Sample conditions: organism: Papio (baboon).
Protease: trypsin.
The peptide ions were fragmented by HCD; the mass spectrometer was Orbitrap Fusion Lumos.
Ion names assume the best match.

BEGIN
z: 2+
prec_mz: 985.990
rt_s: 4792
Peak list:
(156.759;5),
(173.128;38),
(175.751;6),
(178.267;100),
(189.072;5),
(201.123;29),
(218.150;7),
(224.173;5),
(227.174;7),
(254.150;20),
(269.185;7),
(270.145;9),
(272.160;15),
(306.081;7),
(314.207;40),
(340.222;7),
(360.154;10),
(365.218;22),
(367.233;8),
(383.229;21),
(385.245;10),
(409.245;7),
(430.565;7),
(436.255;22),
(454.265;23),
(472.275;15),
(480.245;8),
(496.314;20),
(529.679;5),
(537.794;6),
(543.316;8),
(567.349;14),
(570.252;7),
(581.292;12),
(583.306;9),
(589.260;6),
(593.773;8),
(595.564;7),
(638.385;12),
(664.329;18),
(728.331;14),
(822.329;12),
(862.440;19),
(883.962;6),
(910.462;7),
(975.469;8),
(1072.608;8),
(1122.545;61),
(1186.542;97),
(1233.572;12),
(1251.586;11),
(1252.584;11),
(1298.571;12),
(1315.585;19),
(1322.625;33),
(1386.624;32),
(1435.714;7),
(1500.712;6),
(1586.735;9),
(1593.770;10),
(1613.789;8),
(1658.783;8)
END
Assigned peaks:
a2: 173.13
b2: 201.12
y2: 218.15
int(LL): 227.17
int(LAS-H2O): 254.15
int(LAS): 272.16
b3: 314.21
int(PDF): 360.15
y3: 365.22
b4-H2O: 367.23
b4: 385.25
b5-H2O: 454.27
b5: 472.28
y4: 480.25
b6-H2O: 567.35
y5: 581.29
y10^2+: 593.77
b7-H2O: 638.39
y6-CH4SO: 664.33
y6: 728.33
y8-CH4SO: 910.46
y10-CH4SO: 1122.55
y10: 1186.54
y11-CH4SO: 1251.59
y11-CH4SO isotope: 1252.58
y11: 1315.59
y12-CH4SO: 1322.63
y12: 1386.62
y13-CH4SO: 1435.71
y14: 1586.74
y15-CH4SO: 1593.77
Leading candidate: SLLASLAEPDFVM(ox)TDFAK
Probability: 0.99
Chemical formula: C89H139N19O29S
Intensity explained: 63%
Residues the ladder does not order: S1-L2, P9-V12, A17-K18